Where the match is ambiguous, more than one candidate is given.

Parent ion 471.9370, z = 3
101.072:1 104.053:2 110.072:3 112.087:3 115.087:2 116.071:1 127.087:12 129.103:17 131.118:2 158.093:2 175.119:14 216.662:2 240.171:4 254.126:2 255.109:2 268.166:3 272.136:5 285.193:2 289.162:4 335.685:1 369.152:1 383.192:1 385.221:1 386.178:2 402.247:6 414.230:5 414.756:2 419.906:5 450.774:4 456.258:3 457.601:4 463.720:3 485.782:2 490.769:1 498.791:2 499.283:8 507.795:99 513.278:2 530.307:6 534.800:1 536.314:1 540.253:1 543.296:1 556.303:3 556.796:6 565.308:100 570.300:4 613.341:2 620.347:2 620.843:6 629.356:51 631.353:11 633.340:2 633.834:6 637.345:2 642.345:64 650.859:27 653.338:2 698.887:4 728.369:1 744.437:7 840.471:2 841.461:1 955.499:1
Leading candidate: [+43.0058]-IKDNRITQINR
Probability correct: 55%
Other candidates: IK[+43.0058]DNRITQINR - 30%
These differ only in where the modification sits.
Taxon: Candidatus Nitrospira | Measured neutral mass: 1412.789 Da
Labelled peaks under the best match: y(9) 2+ = 565.308 | y(8) 2+ = 507.795 | y(10) 2+ = 629.356 | a(1) = 129.103 | y(1) = 175.119 | y(5) = 631.353 | y(8)-NH3 2+ = 499.283 | y(6) = 744.437 | y(10)-NH3 2+ = 620.843 | y(9)-NH3 2+ = 556.796 | y(4) = 530.307 | y(3) = 402.247 | y(10) 3+ = 419.906 | y(2)-NH3 = 272.136 | y(7) 2+ = 450.774 | y(2) = 289.162 | imm R-NH3 = 112.087 | y(9)-H2O 2+ = 556.303 | b(2)-NH3 = 268.166 | y(1)-NH3 = 158.093 | y(8)-H2O 2+ = 498.791 | b(2) = 285.193 | y(4)-NH3 = 513.278 | y(5)-H2O = 613.341 | internal-DNR = 386.178 | b(5)-NH3 = 653.338 | b(10) 2+ = 620.347 | imm Q = 101.072 | y(3)-NH3 = 385.221 | b(3)-NH3 = 383.192 | b(5) 2+ = 335.685

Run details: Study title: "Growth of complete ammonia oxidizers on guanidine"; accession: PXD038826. Taxonomy: Candidatus Nitrospira inopinata. enzyme=trypsin. These are HCD spectra acquired on Q Exactive HF.